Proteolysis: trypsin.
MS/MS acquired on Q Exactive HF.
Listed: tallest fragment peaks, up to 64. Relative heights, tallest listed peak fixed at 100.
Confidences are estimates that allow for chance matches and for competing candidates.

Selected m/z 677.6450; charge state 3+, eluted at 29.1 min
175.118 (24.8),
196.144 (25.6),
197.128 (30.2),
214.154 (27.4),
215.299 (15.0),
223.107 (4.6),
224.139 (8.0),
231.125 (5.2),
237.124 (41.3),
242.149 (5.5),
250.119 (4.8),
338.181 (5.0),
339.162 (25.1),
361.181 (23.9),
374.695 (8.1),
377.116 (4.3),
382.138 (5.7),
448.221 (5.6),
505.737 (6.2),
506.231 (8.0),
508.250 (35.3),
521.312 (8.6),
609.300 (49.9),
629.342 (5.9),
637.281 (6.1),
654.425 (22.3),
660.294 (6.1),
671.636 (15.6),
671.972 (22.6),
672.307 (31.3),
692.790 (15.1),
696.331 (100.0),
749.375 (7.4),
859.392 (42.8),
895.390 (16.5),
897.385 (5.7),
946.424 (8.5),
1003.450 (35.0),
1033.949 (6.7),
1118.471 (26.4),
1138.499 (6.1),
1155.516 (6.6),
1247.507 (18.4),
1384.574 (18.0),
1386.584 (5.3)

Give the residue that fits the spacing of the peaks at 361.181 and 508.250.
Gap: 147.069 | Match: phenylalanine (F) | Residue mass: 147.068

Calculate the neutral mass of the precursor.
2029.913 Da, obtained as 3 × (m/z − 1.00728).

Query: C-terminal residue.
That is arginine (R).

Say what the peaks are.
175.118 is y1 +R | 361.181 is y3 +GE | 508.250 is y4 +F | 609.300 is y5 +T | 696.331 is y6 +S | 859.392 is y7 +Y | 946.424 is y8 +S | 1003.450 is y9 +G | 1118.471 is y10 +D | 1247.507 is y11 +Q(deam) | 1384.574 is y12 +H | 692.790 is y12(2+) | 895.390 is y15(2+) +NYK | 242.149 is b2 +QL | 224.139 is b2-H2O | 338.181 is b3-H2O | 339.162 is b3-NH3 | 629.342 is b5-H2O | 448.221 is b7-H2O(2+) | 505.737 is b8-H2O(2+) | 506.231 is b8-NH3(2+) | 214.154 is a2 | 671.636 is precursor-H2O(3+) | 671.972 is precursor-NH3(3+) | 382.138 is int. HQ(deam)D | 672.307 is precursor-NH3(3+)+i

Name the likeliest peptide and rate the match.
QLNYKHQ(deam)DGSYSTFGER, near certain

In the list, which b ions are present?
b2.

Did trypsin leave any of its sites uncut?
Uncut after K5; total 1.

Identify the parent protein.
Pregnancy zone protein (PZP, P20742), residues 1021 to 1037.

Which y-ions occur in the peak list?
y1, y3, y4, y5, y6, y7, y8, y9, y10, y11, y12 and y15.